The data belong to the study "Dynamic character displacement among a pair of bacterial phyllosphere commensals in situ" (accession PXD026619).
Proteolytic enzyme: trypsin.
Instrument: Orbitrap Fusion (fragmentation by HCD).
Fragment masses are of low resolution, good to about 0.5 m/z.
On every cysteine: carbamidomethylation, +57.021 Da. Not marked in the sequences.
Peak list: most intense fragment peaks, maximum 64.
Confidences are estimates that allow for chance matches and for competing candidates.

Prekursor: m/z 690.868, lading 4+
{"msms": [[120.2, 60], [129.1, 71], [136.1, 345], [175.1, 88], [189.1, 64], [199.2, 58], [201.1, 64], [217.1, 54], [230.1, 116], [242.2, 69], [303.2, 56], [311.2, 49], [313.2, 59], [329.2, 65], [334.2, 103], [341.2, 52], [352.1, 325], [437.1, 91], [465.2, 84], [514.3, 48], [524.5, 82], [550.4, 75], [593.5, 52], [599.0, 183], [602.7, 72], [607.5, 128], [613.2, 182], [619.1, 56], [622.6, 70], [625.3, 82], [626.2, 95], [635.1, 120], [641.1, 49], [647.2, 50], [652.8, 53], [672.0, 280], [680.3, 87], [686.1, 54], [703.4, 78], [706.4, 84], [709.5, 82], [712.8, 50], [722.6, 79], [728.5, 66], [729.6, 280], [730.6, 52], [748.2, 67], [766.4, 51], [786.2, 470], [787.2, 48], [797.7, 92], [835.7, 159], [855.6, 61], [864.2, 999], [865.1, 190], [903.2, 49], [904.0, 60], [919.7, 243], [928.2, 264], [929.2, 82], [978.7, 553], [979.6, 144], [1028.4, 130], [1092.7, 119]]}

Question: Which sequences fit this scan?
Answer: MGYLLGAVTQGVLDEQRGVVQNEKR
Posterior probability: 0.99

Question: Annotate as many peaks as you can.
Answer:
ion	m/z
immonium Y	136.1
y1	175.1
b2	189.1
y2	303.2
b3-18	334.2
b3	352.1
y7^2 or a4	437.1
b4	465.2
y13^3	524.5
y10^2	607.5
b6	635.1
y11^2	672.0
b7	706.4
y12^2	729.6
y13^2	786.2
y14^2	835.7
y15^2	864.2
y16^2	928.2
y17^2	978.7
y18^2	1028.4

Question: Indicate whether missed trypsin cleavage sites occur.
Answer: The chain stayed uncut after R17 and K24, which makes 2.

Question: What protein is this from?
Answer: Insulinase family protein (N4G62_16445, A0ABU5LUK2, Sphingomonas sanguinis), residues 155 to 179 (not unique: other genes encoding it, 4).

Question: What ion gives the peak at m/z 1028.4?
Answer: Ion y18^2 is the peak at m/z 1028.4: the last 18 residues (VTQGVLDEQRGVVQNEKR), charge 2+.

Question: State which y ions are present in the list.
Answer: y1, y2, y10, y11, y12, y13, y14, y15, y16, y17 and y18.